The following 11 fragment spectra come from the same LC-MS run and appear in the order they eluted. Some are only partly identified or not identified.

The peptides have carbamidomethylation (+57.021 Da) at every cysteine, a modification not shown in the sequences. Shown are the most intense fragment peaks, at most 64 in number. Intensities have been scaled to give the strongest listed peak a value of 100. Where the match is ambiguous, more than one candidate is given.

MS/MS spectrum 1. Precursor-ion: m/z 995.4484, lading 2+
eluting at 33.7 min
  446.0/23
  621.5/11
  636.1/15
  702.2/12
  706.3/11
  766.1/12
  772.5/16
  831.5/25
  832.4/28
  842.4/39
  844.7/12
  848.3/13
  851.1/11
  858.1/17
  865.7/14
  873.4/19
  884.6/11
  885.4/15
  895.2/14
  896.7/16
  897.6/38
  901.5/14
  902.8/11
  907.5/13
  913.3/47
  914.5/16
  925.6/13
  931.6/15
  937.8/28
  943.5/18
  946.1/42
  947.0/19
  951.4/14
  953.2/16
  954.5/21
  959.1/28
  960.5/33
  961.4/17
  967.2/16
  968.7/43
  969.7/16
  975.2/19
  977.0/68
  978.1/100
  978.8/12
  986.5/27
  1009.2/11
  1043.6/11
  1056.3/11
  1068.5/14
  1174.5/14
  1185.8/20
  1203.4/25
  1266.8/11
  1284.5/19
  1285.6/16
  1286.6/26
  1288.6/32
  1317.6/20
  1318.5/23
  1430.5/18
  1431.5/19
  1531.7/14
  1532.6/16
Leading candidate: ENTLTLDNQENNNQEGR isolated at M+1
Probability correct: 70%
Alternative assignments: n/a
What each peak is: 831.5 y7 | 873.4 y15^2+ or a8 | 901.5 b8 | 960.5 y8 | 961.4 y8 13C | 1317.6 y11 | 1430.5 y12 | 1431.5 y12 13C | 1531.7 y13 | 1532.6 y13 13C

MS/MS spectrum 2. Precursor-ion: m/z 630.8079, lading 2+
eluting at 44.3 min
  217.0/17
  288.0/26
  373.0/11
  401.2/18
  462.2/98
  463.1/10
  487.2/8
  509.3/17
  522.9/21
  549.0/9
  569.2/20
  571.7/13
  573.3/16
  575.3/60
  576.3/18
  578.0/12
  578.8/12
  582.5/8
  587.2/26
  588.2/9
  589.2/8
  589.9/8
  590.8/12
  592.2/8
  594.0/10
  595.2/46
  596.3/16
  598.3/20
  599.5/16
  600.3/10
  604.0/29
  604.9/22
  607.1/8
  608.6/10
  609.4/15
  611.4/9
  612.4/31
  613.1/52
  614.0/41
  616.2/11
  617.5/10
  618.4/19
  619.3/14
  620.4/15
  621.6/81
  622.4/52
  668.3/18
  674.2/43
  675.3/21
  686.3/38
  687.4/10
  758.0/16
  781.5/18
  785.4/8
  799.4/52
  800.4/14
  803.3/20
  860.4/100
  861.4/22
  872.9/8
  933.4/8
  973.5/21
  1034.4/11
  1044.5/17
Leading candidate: SEALGEVLN[Deamidated]GDR
Probability correct: 90%
Alternative assignments: n/a
Precursor error: +1.5 ppm
What each peak is: 217.0 b2 | 288.0 b3 | 401.2 b4 | 462.2 y4 | 463.1 y4 13C | 487.2 y9^2+ | 522.9 y10^2+ | 569.2 b6-H2O | 575.3 y5 | 576.3 y5 13C | 587.2 b6 | 588.2 b6 13C | 621.6 parent-H2O^2+ | 668.3 b7-H2O | 674.2 y6 | 675.3 y6 13C | 686.3 b7 | 687.4 b7 13C | 781.5 b8-H2O | 785.4 y7-H2O | 799.4 b8 | 800.4 b8 13C | 803.3 y7 | 860.4 y8 | 861.4 y8 13C | 973.5 y9 | 1044.5 y10

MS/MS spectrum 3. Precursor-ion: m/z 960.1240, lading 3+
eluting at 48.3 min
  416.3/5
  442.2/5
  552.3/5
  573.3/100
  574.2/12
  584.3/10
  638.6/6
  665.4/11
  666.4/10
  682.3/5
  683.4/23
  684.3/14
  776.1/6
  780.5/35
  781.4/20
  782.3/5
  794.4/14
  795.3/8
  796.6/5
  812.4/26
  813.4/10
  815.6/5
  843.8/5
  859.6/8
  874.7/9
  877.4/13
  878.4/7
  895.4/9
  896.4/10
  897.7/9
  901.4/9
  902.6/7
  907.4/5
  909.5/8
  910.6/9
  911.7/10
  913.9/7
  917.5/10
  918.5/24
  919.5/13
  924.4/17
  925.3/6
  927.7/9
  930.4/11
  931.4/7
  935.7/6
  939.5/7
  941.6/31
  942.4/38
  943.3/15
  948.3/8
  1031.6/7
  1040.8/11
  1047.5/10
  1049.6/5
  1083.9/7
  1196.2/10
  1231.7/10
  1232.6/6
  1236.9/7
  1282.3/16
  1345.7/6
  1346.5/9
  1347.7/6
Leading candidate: TADSASATATASTSSAAAAAESTDPPVATPAK isolated at M+1
Probability correct: 90%
Alternative assignments: n/a
What each peak is: 416.3 y4 | 665.4 y7-H2O | 682.3 b16-H2O^2+ | 683.4 y7 | 780.5 y8 | 781.4 y8 13C | 877.4 b10 | 895.4 y9 | 897.7 b21^2+ | 930.4 b11-H2O | 931.4 b11-H2O 13C | 941.6 b22^2+ | 948.3 b11 | 1049.6 b24^2+ | 1196.2 b27^2+ | 1231.7 b28^2+ | 1282.3 b29^2+

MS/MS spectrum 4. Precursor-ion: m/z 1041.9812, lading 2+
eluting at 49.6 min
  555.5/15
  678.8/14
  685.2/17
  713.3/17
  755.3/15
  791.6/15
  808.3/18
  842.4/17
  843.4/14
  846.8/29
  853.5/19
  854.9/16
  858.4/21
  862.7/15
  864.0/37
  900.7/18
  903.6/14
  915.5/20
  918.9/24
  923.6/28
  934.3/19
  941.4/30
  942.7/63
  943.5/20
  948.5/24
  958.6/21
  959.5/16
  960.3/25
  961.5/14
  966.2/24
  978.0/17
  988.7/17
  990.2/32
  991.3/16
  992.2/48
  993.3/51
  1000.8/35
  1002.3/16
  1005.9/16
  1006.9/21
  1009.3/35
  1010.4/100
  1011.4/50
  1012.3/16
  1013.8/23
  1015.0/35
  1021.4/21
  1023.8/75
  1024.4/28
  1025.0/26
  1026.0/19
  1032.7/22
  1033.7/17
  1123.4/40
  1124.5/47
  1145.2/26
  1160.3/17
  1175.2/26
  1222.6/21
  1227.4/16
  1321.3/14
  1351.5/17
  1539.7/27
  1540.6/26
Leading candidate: VVGTGEGMEVISDTDTGTDAK isolated at M+1
Probability correct: 90%
Alternative assignments: n/a
What each peak is: 713.3 b8-H2O | 808.3 y8 | 842.4 b9-H2O | 923.6 y9 | 941.4 b10-H2O | 942.7 y19^2+ | 992.2 y20^2+ | 1010.4 y10 | 1011.4 y10 13C | 1032.7 parent-H2O^2+ | 1123.4 y11 | 1222.6 y12 | 1351.5 y13 | 1539.7 y15 | 1540.6 y15 13C

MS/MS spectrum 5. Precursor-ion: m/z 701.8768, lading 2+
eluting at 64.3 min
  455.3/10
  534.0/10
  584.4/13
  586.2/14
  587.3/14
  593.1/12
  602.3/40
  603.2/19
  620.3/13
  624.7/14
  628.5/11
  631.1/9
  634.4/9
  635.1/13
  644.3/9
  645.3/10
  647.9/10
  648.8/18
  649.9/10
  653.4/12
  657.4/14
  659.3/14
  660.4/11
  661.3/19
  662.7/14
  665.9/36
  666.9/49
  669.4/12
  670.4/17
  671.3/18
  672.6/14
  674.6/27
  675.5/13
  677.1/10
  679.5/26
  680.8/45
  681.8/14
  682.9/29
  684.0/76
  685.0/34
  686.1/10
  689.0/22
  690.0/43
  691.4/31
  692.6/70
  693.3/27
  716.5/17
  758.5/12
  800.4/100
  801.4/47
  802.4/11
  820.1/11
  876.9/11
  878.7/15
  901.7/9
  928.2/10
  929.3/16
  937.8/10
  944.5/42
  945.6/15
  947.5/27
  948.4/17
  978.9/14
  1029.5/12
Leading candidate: EVLLFPAMKPQE isolated at M+1
Probability correct: 40%
Alternative assignments: n/a
What each peak is: 455.3 b4 | 584.4 b5-H2O | 602.3 b5 | 603.2 b5 13C | 692.6 parent-H2O^2+ | 800.4 y7 | 801.4 y7 13C | 947.5 y8 | 948.4 y8 13C | 1029.5 b9

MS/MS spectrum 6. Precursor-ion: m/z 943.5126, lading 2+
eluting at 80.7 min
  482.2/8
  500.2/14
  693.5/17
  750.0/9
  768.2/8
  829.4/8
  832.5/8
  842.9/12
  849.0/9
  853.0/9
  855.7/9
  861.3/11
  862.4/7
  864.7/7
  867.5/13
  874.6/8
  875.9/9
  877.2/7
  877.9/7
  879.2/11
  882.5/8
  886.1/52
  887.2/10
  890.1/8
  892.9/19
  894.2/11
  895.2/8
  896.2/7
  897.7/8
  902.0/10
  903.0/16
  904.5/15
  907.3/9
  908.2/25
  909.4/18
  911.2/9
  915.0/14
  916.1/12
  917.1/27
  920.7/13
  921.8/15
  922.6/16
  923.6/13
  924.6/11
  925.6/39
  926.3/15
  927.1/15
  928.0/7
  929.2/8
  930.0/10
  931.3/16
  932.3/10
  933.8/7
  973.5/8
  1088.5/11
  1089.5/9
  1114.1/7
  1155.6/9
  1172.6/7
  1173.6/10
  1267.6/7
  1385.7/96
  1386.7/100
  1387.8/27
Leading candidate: LSSVIPSLDADGIDLLEK isolated at M+1
Probability correct: 80%
Alternative assignments: n/a
What each peak is: 482.2 b5-H2O | 500.2 b5 | 693.5 y13^2+ | 750.0 y14^2+ | 842.9 y16^2+ | 886.1 y17^2+ | 973.5 y9 | 1088.5 y10 | 1089.5 y10 13C | 1155.6 b12 | 1385.7 y13 | 1386.7 y13 13C

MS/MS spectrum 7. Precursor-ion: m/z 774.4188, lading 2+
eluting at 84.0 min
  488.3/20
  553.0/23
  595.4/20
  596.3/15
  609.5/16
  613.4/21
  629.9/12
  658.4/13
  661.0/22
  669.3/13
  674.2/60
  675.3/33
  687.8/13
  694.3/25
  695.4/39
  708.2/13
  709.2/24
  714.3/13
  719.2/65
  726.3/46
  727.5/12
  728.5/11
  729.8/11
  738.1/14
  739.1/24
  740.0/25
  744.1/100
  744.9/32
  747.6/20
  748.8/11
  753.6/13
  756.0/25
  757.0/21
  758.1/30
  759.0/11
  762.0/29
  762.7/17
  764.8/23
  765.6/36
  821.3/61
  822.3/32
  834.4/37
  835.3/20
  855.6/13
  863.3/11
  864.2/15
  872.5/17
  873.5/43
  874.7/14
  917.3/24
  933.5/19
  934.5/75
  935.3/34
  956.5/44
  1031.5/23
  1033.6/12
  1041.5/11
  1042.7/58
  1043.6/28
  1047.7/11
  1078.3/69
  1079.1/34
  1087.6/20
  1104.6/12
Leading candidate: LLWSIIFPSDAER isolated at M+1
Probability correct: 85%
Alternative assignments: n/a
What each peak is: 595.4 b5-H2O | 613.4 b5 | 674.2 y6 | 675.3 y6 13C | 726.3 b6 | 727.5 b6 13C | 764.8 parent-H2O^2+ | 821.3 y7 | 822.3 y7 13C | 873.5 b7 | 934.5 y8 | 935.3 y8 13C

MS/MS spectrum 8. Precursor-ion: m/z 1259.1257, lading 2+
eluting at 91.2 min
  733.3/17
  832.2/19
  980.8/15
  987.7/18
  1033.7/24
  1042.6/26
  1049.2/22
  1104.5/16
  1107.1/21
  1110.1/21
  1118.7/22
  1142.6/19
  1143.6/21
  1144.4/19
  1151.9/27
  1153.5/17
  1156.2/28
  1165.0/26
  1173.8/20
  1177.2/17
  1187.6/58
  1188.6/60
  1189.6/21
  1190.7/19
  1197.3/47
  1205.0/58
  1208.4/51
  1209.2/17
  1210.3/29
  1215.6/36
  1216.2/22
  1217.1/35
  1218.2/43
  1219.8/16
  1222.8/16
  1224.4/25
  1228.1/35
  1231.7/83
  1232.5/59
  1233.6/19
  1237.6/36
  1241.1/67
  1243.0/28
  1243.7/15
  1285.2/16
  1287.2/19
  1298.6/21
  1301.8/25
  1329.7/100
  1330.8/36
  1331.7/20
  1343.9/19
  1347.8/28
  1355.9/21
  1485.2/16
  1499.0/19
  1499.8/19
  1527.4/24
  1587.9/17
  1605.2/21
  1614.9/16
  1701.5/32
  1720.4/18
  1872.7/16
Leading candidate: QFIQQGLSDGLPDVDAVFYFTR isolated at M+1
Probability correct: 90%
Alternative assignments: n/a
What each peak is: 733.3 y5 | 832.2 y6 | 1187.6 b11 | 1329.7 y11 | 1330.8 y11 13C | 1499.8 y13 | 1614.9 y14 | 1701.5 y15

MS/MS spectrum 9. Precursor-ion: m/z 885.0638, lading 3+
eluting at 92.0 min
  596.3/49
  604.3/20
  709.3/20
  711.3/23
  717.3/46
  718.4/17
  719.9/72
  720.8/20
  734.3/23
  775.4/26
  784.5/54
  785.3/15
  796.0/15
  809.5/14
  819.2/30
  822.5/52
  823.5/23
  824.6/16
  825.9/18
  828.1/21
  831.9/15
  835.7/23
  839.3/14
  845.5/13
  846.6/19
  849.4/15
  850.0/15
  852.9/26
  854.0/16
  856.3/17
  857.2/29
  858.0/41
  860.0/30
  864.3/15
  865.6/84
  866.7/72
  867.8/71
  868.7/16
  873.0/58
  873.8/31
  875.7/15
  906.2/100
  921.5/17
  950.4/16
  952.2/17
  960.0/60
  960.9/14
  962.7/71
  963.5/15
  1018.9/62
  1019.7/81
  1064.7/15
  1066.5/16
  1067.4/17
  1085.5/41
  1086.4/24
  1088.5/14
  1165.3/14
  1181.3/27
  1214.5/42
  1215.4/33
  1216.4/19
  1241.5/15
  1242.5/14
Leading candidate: IGMAFDVMGYEPFQDSFLDDQAR isolated at M+1
Probability correct: 90%
Alternative assignments: n/a
What each peak is: 604.3 y5 | 717.3 y6 | 718.4 y6 13C | 719.9 y12^2+ | 734.3 b7 | 784.5 y13^2+ | 864.3 y7 | 865.6 b8 or y14^2+ | 960.0 y16^2+ | 1066.5 y9 | 1067.4 b10-H2O or y18^2+ | 1085.5 b10 | 1086.4 b10 13C | 1214.5 b11 | 1215.4 b11 13C | 1241.5 y21^2+

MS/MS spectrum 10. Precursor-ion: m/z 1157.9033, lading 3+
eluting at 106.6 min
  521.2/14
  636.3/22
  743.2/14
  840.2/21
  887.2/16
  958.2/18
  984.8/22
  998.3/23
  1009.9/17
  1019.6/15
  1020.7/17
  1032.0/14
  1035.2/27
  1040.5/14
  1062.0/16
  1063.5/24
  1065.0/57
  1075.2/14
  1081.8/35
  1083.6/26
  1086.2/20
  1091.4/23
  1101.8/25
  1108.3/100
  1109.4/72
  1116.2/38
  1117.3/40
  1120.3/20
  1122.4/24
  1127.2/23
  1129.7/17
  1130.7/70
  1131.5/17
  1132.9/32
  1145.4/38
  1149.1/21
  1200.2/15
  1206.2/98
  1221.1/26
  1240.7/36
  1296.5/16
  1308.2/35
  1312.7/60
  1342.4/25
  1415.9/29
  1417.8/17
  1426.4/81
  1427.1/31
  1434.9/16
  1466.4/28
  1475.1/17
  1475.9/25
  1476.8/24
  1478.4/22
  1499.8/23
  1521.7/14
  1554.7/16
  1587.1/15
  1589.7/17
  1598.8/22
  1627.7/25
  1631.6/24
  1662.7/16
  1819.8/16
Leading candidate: no peptide assigned

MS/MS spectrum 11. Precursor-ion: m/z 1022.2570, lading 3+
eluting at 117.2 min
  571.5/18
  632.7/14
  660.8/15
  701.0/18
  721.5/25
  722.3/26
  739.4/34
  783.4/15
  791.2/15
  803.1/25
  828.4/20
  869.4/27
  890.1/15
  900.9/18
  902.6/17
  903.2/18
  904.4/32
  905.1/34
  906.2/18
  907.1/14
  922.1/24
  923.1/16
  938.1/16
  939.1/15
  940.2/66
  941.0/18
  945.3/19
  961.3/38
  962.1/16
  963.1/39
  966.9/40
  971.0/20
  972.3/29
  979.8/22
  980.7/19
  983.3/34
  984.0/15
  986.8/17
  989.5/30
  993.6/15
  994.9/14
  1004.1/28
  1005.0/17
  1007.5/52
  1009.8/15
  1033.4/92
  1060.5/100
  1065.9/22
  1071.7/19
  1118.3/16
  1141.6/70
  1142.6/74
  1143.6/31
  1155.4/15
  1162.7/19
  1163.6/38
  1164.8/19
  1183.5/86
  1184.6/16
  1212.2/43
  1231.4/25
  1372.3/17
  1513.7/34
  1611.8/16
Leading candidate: ISLALAAVPAGIITLGSLFLPDTPNSLIER isolated at M+2
Probability correct: 60%
Alternative assignments: n/a
What each peak is: 571.5 y10^2+ | 721.5 b8-H2O | 739.4 b8 | 828.4 y7 | 905.1 b19^2+ | 993.6 y18^2+ | 1118.3 b23^2+ | 1141.6 y10 | 1162.7 y22^2+ or a13 | 1212.2 y23^2+

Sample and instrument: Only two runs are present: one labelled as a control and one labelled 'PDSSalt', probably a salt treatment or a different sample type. Cleaved with trypsin. Fragmentation = CID. Fragment tolerance: 0.5 m/z.